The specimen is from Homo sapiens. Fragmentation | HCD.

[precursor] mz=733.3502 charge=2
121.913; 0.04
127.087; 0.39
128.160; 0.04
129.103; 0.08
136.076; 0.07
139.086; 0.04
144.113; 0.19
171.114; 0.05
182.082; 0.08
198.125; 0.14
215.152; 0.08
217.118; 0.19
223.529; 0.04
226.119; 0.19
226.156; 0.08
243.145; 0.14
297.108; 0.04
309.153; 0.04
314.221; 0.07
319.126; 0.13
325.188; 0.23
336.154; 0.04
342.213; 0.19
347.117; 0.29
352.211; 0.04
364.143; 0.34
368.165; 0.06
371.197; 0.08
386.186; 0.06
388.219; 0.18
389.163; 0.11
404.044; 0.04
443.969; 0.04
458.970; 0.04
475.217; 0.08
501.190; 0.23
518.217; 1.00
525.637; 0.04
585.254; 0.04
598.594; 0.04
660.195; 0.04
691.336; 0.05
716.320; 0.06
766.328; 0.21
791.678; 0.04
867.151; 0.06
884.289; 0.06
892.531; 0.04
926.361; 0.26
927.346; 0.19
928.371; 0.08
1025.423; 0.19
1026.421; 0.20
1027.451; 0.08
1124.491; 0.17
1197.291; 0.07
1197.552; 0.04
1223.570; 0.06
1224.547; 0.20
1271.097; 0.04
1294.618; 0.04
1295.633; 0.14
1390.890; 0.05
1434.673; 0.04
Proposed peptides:
1) [+43.0058]-KAVVVC[+57.0215]PKDEDY (prob. 0.95)
Formula: C63H100N16O22S | Calculated mass: 1464.6919 Da | Precursor error: -4.1 ppm | Share of listed intensity explained: 33% | Cleavages seen: 8 of 11 | Stretches of unproven order: P7-E10
Ion assignments:
  136.076 imm(Y)
  144.113 a1
  182.082 y1
  215.152 a2
  226.119 b2-NH3
  243.145 b2
  297.108 y2
  314.221 a3
  325.188 b3-NH3
  342.213 b3
  386.186 internal-C[+57.0215]PK
  585.254 internal-PKDED
  766.328 y6
  926.361 y7
  1025.423 y8
  1026.421 y8 13C
  1124.491 y9
  1223.570 y10
  1294.618 y11